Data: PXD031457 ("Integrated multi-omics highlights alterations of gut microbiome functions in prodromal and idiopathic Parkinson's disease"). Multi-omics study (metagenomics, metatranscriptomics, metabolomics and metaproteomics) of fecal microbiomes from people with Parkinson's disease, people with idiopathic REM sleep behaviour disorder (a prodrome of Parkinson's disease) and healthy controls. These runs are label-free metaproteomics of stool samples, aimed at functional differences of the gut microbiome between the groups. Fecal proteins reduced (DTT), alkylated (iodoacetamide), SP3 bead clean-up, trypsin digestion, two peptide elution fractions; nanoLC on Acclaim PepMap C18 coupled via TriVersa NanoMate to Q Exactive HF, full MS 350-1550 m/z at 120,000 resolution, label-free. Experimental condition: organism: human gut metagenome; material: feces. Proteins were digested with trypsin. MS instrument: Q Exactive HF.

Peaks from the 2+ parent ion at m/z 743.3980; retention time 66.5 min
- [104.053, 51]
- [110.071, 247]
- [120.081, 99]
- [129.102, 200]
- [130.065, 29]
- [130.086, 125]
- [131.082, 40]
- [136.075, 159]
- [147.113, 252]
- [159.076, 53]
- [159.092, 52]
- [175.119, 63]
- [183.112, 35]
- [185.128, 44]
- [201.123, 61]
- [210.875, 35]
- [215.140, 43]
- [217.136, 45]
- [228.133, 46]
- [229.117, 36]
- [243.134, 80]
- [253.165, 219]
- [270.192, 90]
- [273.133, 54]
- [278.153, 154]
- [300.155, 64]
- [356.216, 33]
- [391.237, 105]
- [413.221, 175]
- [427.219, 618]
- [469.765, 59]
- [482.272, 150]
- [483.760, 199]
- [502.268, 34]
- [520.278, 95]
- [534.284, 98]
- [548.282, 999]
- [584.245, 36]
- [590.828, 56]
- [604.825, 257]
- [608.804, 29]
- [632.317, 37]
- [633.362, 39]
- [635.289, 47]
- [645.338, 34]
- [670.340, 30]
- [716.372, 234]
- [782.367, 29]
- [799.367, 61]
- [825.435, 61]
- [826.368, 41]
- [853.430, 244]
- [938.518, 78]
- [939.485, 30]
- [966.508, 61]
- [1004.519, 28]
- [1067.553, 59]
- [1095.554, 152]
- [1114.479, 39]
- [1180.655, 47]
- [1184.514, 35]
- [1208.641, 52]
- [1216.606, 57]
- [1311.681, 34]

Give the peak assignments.
- b9^2, 548.282
- b7^2, 427.219
- b10^2, 604.825
- y1, 147.113
- immonium H, 110.071
- b7, 853.430
- b6, 716.372
- b2-NH3, 253.165
- y1-H2O, 129.102
- b8^2, 483.760
- immonium Y, 136.075
- y2, 278.153
- b9, 1095.554
- b4, 482.272
- y1-NH3, 130.086
- y3, 391.237
- y4, 520.278
- b2, 270.192
- int. IE, 243.134
- a8, 938.518
- a7, 825.435
- b8, 966.508
- y10, 1216.606
- b10, 1208.641
- immonium M, 104.053
- int. IE-CO, 215.140
- y5, 633.362
- int. PDYAH, 584.245
- b5, 645.338
- y4-H2O, 502.268
- int. IEL, 356.216
- b11^2, 670.340
- y10^2, 608.804
- y8, 1004.519

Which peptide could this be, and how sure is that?
#1 IRPDYAHIELMK: confident

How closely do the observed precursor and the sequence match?
From the calculated m/z, 743.3978, an error of +0.3 ppm follows.

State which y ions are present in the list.
y1, y2, y3, y4, y5, y8 and y10.